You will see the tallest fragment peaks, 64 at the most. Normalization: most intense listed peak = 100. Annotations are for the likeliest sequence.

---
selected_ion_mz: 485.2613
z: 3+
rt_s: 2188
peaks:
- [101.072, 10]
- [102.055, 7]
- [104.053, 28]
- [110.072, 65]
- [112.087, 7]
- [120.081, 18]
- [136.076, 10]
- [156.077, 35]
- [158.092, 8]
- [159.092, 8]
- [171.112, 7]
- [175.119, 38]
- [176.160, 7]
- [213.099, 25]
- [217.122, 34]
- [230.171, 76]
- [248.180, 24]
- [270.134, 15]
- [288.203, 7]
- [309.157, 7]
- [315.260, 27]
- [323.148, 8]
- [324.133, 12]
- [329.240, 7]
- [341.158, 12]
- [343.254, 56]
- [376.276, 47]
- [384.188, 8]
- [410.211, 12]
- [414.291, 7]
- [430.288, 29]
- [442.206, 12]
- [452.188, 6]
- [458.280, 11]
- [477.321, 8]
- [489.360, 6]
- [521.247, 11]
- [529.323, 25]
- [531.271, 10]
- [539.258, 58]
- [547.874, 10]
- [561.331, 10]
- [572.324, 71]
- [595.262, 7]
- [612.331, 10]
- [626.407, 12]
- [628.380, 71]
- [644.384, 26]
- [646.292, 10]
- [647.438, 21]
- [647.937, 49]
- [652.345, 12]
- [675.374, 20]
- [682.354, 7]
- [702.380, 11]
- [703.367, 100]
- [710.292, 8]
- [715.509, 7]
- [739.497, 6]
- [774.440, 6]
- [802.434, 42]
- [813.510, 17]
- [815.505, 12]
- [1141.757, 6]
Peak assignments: 156.077 [y1 +H], 213.099 [y2 +G], 341.158 [y3 +Q], 442.206 [y4 +T], 539.258 [y5 +P], 270.134 [y5++], 652.345 [y6 +I], 329.240 [b1 +(+229.16)-V], 458.280 [b2 +E], 572.324 [b3 +N], 703.367 [b4 +M], 802.434 [b5 +V], 323.148 [y3-H2O], 324.133 [y3-NH3], 521.247 [y5-H2O], 430.288 [a2], 675.374 [a4], 774.440 [a5], 384.188 [internal PTQG], 101.072 [imm. Q], 102.055 [imm. E], 104.053 [imm. M], 110.072 [imm. H], 230.171 [cleaved tag]
Shortlist:
#1 (+229.16)-VENMVIPTQGH (confidence 99%)
Modifications: a TMT 6/10/11-plex tag on the N-terminus
Theoretical neutral mass: 1452.7598 Da
Precursor mass error: +1.6 ppm
Matched intensity: 50%
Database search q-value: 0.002
From protein: Protein ERGIC-53 (Lman1, Q62902)
Organism: Rattus norvegicus
Precursor neutral mass: 1452.762 Da
Stretches of unproven order: none

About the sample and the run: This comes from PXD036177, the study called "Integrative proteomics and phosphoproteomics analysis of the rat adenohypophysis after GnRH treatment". Species: Rattus norvegicus. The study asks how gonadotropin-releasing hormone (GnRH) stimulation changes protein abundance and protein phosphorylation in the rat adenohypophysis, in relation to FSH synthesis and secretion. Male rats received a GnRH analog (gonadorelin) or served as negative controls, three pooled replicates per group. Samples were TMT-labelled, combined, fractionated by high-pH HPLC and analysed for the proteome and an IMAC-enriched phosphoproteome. The sample: material: adenohypophysis; multiplexed conditions: negative control and GnRH (gonadorelin) treated. Proteolysis: trypsin. Tandem mass spectra were obtained on Q Exactive HF by means of HCD fragmentation.